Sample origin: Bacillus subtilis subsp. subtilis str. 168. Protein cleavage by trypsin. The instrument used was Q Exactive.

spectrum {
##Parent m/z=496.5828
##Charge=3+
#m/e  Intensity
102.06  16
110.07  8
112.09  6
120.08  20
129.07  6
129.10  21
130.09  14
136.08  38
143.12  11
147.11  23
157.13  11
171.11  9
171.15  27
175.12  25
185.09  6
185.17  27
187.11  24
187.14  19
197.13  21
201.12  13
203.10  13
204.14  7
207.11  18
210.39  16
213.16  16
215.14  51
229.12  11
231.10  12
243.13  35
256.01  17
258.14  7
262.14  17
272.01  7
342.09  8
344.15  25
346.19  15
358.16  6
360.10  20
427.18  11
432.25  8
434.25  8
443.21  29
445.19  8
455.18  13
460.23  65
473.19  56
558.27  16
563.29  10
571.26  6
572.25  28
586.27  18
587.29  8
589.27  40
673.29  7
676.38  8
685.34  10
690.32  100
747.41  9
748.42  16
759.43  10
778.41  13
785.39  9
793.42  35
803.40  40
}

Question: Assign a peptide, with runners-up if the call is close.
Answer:
* IEDDIVITENGNR, 99%

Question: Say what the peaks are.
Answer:
| m/z | ion |
|---|---|
| 690.32 | y6 |
| 460.23 | y4 |
| 473.19 | b4 |
| 215.14 | a2 |
| 803.40 | y7 |
| 589.27 | y5 |
| 243.13 | b2 |
| 185.17 | int(IV-CO) |
| 344.15 | int(DDI) |
| 175.12 | y1 |
| 360.10 | int(EDD) |
| 586.27 | b5 |
| 213.16 | int(IV) |
| 558.27 | a5 |
| 102.06 | immonium E |
| 346.19 | y3 |
| 201.12 | int(DI-CO) |
| 203.10 | int(TE-CO) |
| 455.18 | b4-H2O |
| 231.10 | int(TE) |
| 229.12 | int(DI) |
| 685.34 | b6 |
| 785.39 | y7-H2O |
| 342.09 | int(EDD-H2O) |
| 445.19 | a4 |
| 673.29 | y6-NH3 |
| 358.16 | b3 |
| 571.26 | y5-H2O |
| 112.09 | immonium R-NH3 |

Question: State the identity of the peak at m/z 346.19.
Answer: Peak at m/z 346.19, assigned y3: the last 3 residues (GNR), charge 1+.

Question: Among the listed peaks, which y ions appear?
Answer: y1, y3, y4, y5, y6 and y7.